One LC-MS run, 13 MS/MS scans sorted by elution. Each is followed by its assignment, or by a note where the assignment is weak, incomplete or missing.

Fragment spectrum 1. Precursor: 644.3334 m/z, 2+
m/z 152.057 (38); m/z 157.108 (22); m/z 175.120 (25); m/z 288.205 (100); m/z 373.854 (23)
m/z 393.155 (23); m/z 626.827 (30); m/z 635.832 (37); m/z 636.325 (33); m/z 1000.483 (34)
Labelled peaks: 175.120 y1 | 288.205 y2 | 1000.483 b9 | 157.108 y1-H2O | 635.832 parent-NH3 2+
Call: RGPSDKTEELR
Posterior probability: 0.60
Could also be: none close

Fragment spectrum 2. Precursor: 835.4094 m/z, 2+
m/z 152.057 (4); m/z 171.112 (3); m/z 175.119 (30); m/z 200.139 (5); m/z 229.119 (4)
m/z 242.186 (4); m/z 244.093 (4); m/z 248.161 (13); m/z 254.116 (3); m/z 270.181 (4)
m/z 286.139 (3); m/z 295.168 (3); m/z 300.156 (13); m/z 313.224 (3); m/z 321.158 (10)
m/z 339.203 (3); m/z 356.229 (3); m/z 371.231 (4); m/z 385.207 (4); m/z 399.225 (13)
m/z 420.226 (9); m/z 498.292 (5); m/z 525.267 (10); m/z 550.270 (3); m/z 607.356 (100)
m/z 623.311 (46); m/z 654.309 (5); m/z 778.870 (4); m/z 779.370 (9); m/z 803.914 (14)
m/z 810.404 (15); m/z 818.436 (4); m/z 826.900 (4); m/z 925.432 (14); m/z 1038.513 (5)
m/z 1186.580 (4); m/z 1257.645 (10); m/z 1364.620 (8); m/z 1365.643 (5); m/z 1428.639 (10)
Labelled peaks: 248.161 y2 | 525.267 y5 | 654.309 y6 | 810.404 y8 | 925.432 y9 | 1038.513 y10 | 1428.639 y13 | 778.870 y14 2+ | 242.186 b2 | 356.229 b3 | 339.203 b3-NH3 | 826.900 parent-NH3 2+ | 244.093 internal-EGG | 286.139 internal-LDG | 385.207 internal-LDGV
Call: IKNEM[Oxidation]LDGVEGGYTK
Posterior probability: 0.99
Could also be: none close
Modified residues: oxidation on M5 | Molecular formula: C71H116N18O26S | Calculated mass: 1668.8029 Da | Intensity explained: 24% | Backbone bonds with an ion: 9 of 14 | Taxon: Ruegeria pomeroyi

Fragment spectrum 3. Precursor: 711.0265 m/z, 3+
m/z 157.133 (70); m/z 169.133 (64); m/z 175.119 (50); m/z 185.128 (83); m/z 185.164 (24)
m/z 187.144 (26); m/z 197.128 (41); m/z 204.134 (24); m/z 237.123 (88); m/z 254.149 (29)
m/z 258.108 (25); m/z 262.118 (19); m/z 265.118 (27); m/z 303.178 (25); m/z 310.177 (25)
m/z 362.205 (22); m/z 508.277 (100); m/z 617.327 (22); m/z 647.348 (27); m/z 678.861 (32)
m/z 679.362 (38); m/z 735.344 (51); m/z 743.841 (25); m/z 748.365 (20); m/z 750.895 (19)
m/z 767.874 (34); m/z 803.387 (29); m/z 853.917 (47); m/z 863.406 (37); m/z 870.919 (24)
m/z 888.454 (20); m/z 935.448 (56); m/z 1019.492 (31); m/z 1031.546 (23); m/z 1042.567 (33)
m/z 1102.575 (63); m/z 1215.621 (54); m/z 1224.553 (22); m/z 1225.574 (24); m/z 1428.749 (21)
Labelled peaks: 310.177 y2 | 508.277 y4 | 1428.749 y12 | 185.128 b2 | 803.387 b15-H2O 2+ | 157.133 a2 | 258.108 internal-AAD
Call: IAADFNASQSEYKVVPTYK
Posterior probability: 0.60
Could also be: none close

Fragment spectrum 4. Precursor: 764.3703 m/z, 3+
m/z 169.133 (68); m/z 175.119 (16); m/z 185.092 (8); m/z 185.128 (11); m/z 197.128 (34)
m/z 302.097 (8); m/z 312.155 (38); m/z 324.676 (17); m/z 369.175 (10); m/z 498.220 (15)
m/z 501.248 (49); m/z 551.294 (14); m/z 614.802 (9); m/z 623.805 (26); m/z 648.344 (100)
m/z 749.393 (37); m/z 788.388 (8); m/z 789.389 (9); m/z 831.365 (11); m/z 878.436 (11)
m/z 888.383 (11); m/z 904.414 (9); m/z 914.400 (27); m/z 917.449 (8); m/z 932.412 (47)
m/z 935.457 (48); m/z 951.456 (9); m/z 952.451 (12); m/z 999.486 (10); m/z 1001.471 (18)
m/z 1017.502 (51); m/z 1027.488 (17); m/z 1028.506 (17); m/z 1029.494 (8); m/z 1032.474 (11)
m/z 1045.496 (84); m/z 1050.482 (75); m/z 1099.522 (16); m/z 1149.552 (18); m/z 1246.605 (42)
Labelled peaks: 175.119 y1 | 551.294 y5 | 648.344 y6 | 324.676 y6 2+ | 749.393 y7 | 878.436 y8 | 935.457 y9 | 1050.482 y10 | 1149.552 y11 | 1246.605 y12 | 623.805 y12 2+ | 831.365 b7 | 932.412 b8 | 1045.496 b9 | 917.449 y9-H2O | 1032.474 y10-H2O | 614.802 y12-H2O 2+ | 914.400 b8-H2O | 1027.488 b9-H2O | 904.414 a8 | 1017.502 a9 | 169.133 internal-PV-CO | 197.128 internal-PV | 302.097 internal-DGE | 312.155 internal-PVD | 369.175 internal-PVDG | 498.220 internal-PVDGE
Call: EMIDRGETIPVDGETPGTFAR
Posterior probability: 0.99
Could also be: none close
Modified residues: none | Molecular formula: C97H155N27O35S | Calculated mass: 2290.0900 Da | Intensity explained: 82% | Backbone bonds with an ion: 11 of 20 | Taxon: Ruegeria pomeroyi

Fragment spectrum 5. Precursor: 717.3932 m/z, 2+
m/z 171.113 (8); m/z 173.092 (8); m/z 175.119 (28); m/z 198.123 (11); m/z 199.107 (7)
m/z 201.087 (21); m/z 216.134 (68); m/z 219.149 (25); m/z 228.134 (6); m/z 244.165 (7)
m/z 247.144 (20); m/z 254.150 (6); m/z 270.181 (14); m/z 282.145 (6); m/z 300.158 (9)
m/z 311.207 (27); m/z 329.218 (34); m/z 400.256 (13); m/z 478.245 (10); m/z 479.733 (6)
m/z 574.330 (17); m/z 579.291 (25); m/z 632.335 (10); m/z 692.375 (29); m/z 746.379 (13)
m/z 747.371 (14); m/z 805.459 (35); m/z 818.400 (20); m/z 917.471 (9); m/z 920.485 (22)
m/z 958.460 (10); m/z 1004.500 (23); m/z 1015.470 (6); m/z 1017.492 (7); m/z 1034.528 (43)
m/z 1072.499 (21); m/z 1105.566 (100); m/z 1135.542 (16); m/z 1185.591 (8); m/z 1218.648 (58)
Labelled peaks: 175.119 y1 | 478.245 y4 | 579.291 y5 | 692.375 y6 | 805.459 y7 | 920.485 y8 | 1034.528 y9 | 1105.566 y10 | 1218.648 y11 | 216.134 b2 | 329.218 b3 | 400.256 b4 | 198.123 b2-H2O | 199.107 b2-NH3 | 311.207 b3-H2O
Call: SKIANDLLTTMAR
Posterior probability: 0.99
Could also be: none close
Modified residues: none | Molecular formula: C60H108N18O20S | Calculated mass: 1432.7708 Da | Intensity explained: 62% | Backbone bonds with an ion: 9 of 12 | Taxon: Ruegeria pomeroyi
Further peaks fit a co-eluting peptide: FVIGGPDGDAGLTGR, charge 2, m/z 716.36; its peaks: 247.144 b2 | 574.330 y6 | 746.379 y8 | 958.460 y10 | 1072.499 y12 | 1185.591 y13

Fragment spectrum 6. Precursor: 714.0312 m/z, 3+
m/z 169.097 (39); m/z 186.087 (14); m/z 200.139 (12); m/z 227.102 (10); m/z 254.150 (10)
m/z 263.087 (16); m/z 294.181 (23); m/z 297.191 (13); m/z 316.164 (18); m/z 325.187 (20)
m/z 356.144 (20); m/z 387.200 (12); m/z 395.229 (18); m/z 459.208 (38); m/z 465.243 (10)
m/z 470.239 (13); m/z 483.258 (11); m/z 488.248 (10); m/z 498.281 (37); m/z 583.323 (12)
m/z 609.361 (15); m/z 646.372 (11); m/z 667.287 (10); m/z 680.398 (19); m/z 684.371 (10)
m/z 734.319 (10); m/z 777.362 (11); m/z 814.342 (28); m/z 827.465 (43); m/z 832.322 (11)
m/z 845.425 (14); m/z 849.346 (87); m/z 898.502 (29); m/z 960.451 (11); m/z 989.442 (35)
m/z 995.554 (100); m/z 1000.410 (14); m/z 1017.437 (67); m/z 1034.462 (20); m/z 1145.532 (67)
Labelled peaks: 294.181 y2 | 395.229 y3 | 609.361 y5 | 680.398 y6 | 827.465 y7 | 898.502 y8 | 995.554 y9 | 498.281 y9 2+ | 646.372 y12 2+ | 186.087 b2 | 734.319 b6 | 849.346 b7 | 1017.437 b9 | 1145.532 b10 | 832.322 b7-NH3 | 1000.410 b9-NH3 | 989.442 a9 | 169.097 internal-PA | 200.139 internal-AK | 297.191 internal-PAK | 316.164 internal-PAF | 387.200 internal-PAFA | 488.248 internal-PAFAT
Call: ANDNYRDPAKPAFATLTFK
Posterior probability: 0.99
Could also be: none close
Modified residues: none | Molecular formula: C97H146N26O29 | Calculated mass: 2139.0749 Da | Intensity explained: 73% | Backbone bonds with an ion: 11 of 18 | Taxon: Ruegeria pomeroyi

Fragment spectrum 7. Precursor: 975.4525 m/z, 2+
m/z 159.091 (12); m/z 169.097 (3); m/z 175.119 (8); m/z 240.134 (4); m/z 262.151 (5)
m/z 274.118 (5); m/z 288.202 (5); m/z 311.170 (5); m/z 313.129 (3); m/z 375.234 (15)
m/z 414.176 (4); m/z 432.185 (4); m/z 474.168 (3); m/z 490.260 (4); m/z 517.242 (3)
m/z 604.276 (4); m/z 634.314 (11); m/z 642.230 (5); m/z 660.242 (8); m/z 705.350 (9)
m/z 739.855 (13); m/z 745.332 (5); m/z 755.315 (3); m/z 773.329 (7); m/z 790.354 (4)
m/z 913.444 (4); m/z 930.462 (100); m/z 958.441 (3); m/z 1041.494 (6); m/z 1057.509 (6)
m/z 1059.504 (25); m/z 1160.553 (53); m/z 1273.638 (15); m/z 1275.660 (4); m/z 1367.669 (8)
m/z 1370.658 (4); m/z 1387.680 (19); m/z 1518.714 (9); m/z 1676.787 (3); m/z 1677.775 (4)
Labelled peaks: 175.119 y1 | 262.151 y2 | 375.234 y3 | 490.260 y4 | 634.314 y6 | 705.350 y7 | 930.462 y9 | 1059.504 y10 | 1160.553 y11 | 1273.638 y12 | 1387.680 y13 | 1518.714 y14 | 1676.787 y16 | 274.118 b2 | 432.185 b4 | 790.354 b7 | 913.444 y9-NH3 | 1041.494 y10-H2O | 1370.658 y13-NH3 | 313.129 b3-H2O | 414.176 b4-H2O | 660.242 b6-NH3 | 773.329 b7-NH3 | 159.091 W immonium
Call: WSGTMNLTEPQAGSDLSR
Posterior probability: 0.99
Could also be: none close
Modified residues: none | Molecular formula: C81H128N24O30S | Calculated mass: 1948.8949 Da | Intensity explained: 81% | Backbone bonds with an ion: 13 of 17 | Taxon: Ruegeria pomeroyi

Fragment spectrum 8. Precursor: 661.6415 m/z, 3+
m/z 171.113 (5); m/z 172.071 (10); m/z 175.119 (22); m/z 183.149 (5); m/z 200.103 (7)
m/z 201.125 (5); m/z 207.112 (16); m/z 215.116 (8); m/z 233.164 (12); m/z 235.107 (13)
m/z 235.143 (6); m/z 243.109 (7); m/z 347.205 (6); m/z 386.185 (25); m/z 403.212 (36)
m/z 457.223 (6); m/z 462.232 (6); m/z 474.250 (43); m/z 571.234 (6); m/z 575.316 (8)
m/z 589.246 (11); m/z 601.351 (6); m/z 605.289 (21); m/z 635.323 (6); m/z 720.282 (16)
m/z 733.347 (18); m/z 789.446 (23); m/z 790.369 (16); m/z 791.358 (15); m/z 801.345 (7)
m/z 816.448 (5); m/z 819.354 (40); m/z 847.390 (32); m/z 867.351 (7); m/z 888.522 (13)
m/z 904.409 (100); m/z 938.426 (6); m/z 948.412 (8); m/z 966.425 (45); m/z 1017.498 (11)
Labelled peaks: 175.119 y1 | 403.212 y3 | 474.250 y4 | 605.289 y5 | 733.347 y7 | 790.369 y8 | 847.390 y9 | 904.409 y10 | 1017.498 y11 | 589.246 b5 | 720.282 b6 | 819.354 b7 | 966.425 b8 | 386.185 y3-NH3 | 457.223 y4-NH3 | 571.234 b5-H2O | 801.345 b7-H2O | 948.412 b8-H2O | 791.358 a7 | 938.426 a8 | 171.113 internal-IG | 172.071 internal-GGG | 243.109 internal-GGGA
Call: DTDKEMVFIGGGAGMAPMR
Posterior probability: 0.99
Could also be: none close
Modified residues: none | Molecular formula: C83H135N23O27S3 | Calculated mass: 1981.9060 Da | Intensity explained: 77% | Backbone bonds with an ion: 12 of 18 | Taxon: Ruegeria pomeroyi

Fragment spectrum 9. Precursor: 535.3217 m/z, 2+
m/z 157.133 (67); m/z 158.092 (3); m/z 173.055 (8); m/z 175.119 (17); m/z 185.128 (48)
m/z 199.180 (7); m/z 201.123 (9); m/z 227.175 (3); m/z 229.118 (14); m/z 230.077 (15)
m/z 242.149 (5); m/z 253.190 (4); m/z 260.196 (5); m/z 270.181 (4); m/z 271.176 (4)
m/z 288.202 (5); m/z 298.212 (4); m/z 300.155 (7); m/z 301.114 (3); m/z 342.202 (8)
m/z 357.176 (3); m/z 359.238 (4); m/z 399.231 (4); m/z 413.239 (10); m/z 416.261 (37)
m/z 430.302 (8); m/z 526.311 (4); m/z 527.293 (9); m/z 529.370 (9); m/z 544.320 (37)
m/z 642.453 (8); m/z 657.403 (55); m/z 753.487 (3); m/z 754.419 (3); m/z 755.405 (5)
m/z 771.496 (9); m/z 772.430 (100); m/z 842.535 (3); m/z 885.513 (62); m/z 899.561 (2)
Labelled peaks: 175.119 y1 | 288.202 y2 | 359.238 y3 | 416.261 y4 | 544.320 y5 | 657.403 y6 | 772.430 y7 | 885.513 y8 | 185.128 b2 | 298.212 b3 | 413.239 b4 | 158.092 y1-NH3 | 271.176 y2-NH3 | 399.231 y4-NH3 | 527.293 y5-NH3 | 754.419 y7-H2O | 755.405 y7-NH3 | 157.133 a2 | 526.311 parent-H2O 2+ | 199.180 internal-LI-CO | 201.123 internal-ID-CO | 227.175 internal-LI | 229.118 internal-ID | 242.149 internal-LQ | 342.202 internal-LID | 357.176 internal-DLQ
Call: ALIDLQGALR
Posterior probability: 0.99
Could also be: none close
Modified residues: none | Molecular formula: C47H84N14O14 | Calculated mass: 1068.6291 Da | Intensity explained: 86% | Backbone bonds with an ion: 8 of 9 | Taxon: Ruegeria pomeroyi
Further peaks fit a co-eluting peptide: DGGAEIVGLLK, charge 2, m/z 536.31; its peaks: 173.055 b2 | 230.077 b3 | 260.196 y2 | 301.114 b4 | 430.302 y4 | 529.370 y5 | 642.453 y6 | 771.496 y7 | 842.535 y8

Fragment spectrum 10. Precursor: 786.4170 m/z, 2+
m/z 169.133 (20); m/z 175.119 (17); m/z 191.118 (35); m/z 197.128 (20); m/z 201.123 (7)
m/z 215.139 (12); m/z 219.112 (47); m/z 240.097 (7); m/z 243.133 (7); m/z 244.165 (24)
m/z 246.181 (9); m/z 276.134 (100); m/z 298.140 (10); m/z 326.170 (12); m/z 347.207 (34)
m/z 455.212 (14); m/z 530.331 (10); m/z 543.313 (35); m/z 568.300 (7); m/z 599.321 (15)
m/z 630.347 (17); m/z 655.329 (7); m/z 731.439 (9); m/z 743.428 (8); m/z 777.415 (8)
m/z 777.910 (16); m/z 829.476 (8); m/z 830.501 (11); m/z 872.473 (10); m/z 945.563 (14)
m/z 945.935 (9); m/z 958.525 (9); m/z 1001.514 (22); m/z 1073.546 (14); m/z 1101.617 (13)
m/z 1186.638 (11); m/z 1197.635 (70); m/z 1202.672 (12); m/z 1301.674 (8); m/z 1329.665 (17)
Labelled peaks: 246.181 y2 | 543.313 y5 | 630.347 y6 | 743.428 y7 | 872.473 y8 | 1001.514 y9 | 599.321 y11 2+ | 219.112 b2 | 276.134 b3 | 191.118 a2 | 777.415 parent-H2O 2+ | 777.910 parent-NH3 2+ | 169.133 internal-VP-CO | 197.128 internal-VP | 201.123 internal-LS | 215.139 internal-EL-CO | 243.133 internal-EL | 298.140 internal-PAE | 326.170 internal-PVE | 455.212 internal-PVEE | 568.300 internal-PVEEL | 655.329 internal-PVEELS
Call: AFGVPVEELSPAEVK
Posterior probability: 0.99
Could also be: none close
Modified residues: none | Molecular formula: C72H114N16O23 | Calculated mass: 1570.8243 Da | Intensity explained: 60% | Backbone bonds with an ion: 9 of 14 | Taxon: Ruegeria pomeroyi

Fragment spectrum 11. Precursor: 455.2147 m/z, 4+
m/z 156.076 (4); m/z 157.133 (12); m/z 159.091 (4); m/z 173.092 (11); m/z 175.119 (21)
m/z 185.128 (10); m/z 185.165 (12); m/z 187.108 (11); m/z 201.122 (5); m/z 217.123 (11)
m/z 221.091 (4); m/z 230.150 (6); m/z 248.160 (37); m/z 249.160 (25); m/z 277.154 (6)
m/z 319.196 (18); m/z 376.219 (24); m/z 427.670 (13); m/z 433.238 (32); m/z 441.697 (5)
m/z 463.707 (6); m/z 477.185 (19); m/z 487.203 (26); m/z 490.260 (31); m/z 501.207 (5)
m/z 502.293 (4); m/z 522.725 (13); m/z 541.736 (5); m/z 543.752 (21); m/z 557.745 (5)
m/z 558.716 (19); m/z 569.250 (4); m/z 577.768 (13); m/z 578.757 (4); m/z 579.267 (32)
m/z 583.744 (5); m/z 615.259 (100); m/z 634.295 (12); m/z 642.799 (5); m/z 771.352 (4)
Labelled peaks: 175.119 y1 | 490.260 y4 | 615.259 b11 2+ | 642.799 y11-NH3 2+ | 541.736 b10-H2O 2+
Call: DKESGEVSMHEVTVDR
Posterior probability: 0.60
Could also be: none close

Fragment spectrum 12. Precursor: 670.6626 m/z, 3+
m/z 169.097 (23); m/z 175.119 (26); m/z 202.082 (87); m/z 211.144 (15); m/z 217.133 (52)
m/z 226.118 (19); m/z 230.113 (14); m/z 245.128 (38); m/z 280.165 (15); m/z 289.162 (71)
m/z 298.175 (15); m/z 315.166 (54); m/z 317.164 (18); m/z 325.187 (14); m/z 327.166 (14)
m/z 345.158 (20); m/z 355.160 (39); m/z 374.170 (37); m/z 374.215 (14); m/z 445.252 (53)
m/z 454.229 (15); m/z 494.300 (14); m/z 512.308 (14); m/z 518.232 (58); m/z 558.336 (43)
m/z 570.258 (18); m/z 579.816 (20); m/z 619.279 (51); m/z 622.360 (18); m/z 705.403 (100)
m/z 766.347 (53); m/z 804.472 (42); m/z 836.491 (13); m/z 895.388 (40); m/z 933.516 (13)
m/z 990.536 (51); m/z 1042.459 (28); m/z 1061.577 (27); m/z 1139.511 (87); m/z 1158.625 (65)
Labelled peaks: 175.119 y1 | 289.162 y2 | 518.232 y5 | 619.279 y6 | 766.347 y7 | 895.388 y8 | 1042.459 y9 | 1139.511 y10 | 570.258 y10 2+ | 202.082 b2 | 315.166 b3 | 454.229 b5-NH3 | 211.144 internal-IP | 217.133 internal-PF-CO | 245.128 internal-PF | 345.158 internal-VGMG | 374.170 internal-PFE
Call: SNLVGMGVIPFEFTGGDNR
Posterior probability: 0.99
Could also be: none close
Modified residues: none | Molecular formula: C88H136N24O28S | Calculated mass: 2008.9677 Da | Intensity explained: 53% | Backbone bonds with an ion: 10 of 18 | Taxon: Ruegeria pomeroyi
Further peaks fit a co-eluting peptide: QTLPLSLTPAGEVFLAQAR, charge 3, m/z 671.38; its peaks: 230.113 b2 | 374.215 y3 | 445.252 y4 | 558.336 y5 | 705.403 y6 | 804.472 y7 | 933.516 y8 | 990.536 y9 | 1061.577 y10 | 1158.625 y11

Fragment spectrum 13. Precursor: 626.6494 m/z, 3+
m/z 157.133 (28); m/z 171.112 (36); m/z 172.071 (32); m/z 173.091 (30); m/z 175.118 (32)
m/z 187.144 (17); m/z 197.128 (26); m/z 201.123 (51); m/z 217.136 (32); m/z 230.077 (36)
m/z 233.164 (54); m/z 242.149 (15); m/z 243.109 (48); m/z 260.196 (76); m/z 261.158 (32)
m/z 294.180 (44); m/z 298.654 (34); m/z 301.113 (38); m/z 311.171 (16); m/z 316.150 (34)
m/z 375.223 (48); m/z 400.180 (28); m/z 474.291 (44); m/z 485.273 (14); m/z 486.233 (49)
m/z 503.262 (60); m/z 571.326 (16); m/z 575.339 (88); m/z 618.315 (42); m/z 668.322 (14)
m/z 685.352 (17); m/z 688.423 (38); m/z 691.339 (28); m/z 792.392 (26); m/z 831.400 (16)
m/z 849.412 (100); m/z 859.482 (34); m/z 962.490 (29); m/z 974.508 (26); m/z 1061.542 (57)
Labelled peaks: 294.180 y2 | 691.339 y5 | 792.392 y6 | 849.412 y7 | 962.490 y8 | 261.158 b2 | 503.262 b5 | 831.400 y7-H2O | 486.233 b5-NH3 | 233.164 a2 | 243.109 internal-GNA | 301.113 internal-QGD
Call: FLGNALQGDLGTSYFFK
Posterior probability: 0.90
Could also be: none close
Modified residues: none | Molecular formula: C89H128N20O25 | Calculated mass: 1876.9359 Da | Intensity explained: 35% | Backbone bonds with an ion: 7 of 16 | Taxon: Ruegeria pomeroyi
Further peaks fit a co-eluting peptide: VADNITAMSDGNLTVDLK, charge 3, m/z 626.31; its peaks: 171.112 b2 | 260.196 y2 | 375.223 y3 | 400.180 b4 | 474.291 y4 | 575.339 y5 | 685.352 b7 | 688.423 y6 | 859.482 y8 | 974.508 y9 | 1061.542 y10

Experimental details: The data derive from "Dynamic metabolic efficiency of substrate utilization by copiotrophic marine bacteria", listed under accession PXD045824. The study covers Alteromonas macleodii and Ruegeria pomeroyi DSS-3. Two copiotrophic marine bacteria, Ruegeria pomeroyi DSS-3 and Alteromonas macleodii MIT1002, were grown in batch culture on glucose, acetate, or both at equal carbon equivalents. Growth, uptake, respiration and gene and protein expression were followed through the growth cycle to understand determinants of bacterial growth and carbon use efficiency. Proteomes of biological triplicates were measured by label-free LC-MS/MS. The sample: strain: DSS-3; material: cells; medium: acetate. Proteins were digested with trypsin. The mass spectrometer used for acquisition was Orbitrap Fusion.